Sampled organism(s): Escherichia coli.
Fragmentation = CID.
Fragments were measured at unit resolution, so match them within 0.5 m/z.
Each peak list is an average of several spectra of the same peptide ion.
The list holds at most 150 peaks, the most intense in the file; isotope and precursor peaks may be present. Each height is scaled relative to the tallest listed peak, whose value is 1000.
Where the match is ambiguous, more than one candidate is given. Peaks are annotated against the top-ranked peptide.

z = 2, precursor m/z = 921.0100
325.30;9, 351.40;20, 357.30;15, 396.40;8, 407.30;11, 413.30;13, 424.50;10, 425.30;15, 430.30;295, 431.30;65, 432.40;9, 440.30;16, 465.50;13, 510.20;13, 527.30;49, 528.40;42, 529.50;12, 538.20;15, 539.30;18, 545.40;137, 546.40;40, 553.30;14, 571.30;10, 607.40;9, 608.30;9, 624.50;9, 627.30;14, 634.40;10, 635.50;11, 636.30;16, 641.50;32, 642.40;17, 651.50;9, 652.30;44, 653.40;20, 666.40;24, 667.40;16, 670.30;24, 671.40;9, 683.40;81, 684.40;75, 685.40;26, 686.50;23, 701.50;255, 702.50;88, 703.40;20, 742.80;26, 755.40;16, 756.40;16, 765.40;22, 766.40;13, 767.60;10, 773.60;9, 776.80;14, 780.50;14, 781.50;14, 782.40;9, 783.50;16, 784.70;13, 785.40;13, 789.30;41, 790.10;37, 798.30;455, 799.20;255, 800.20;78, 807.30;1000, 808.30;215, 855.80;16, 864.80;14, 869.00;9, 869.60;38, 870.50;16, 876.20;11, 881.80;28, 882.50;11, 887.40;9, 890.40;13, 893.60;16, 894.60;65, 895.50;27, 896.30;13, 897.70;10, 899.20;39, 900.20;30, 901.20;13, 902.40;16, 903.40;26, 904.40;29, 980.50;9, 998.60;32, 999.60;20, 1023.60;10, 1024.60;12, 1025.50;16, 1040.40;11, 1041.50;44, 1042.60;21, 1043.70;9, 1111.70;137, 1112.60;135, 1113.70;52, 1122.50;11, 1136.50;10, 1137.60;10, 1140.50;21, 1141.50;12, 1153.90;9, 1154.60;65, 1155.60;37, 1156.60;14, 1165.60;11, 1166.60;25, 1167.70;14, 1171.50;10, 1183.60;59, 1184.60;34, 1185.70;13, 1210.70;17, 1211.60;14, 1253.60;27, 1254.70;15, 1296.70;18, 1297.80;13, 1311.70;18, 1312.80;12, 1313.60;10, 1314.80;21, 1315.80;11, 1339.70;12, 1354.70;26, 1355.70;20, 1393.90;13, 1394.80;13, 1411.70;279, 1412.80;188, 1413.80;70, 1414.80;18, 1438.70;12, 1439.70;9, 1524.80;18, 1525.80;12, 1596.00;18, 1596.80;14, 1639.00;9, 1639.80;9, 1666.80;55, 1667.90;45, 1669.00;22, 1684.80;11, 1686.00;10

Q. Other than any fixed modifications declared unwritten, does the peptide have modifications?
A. No, none to report.

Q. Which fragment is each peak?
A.
  430.30 y4
  431.30 y4 iso1
  527.30 y5-18
  545.40 y5
  546.40 y5 iso1
  652.30 b6-18
  670.30 b6
  671.40 b6 iso1
  683.40 y6-18
  701.50 y6
  702.50 y6 iso1
  765.40 b7-18
  807.30 y14^2
  894.60 b8-18
  1041.50 y9-17
  1042.60 y9-17 iso1
  1140.50 b10
  1141.50 b10 iso1
  1154.60 y10-17
  1155.60 y10-17 iso1
  1354.70 y12-17
  1355.70 y12-17 iso1
  1411.70 b12
  1412.80 b12 iso1
  1666.80 b15
  1667.90 b15 iso1

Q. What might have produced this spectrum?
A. LDQLTVIELDRDLAAR
P(correct): 99%
Other possibilities: none found

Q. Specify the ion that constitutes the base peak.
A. m/z 807.30, ion y14^2, the last 14 residues (QLTVIELDRDLAAR), charge 2+.

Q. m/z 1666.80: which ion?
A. m/z 1666.80, ion b15, the first 15 residues (LDQLTVIELDRDLAA), charge 1+.

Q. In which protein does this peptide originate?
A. Ribosomal RNA small subunit methyltransferase A (rsmA, P06992), residues 59 to 74.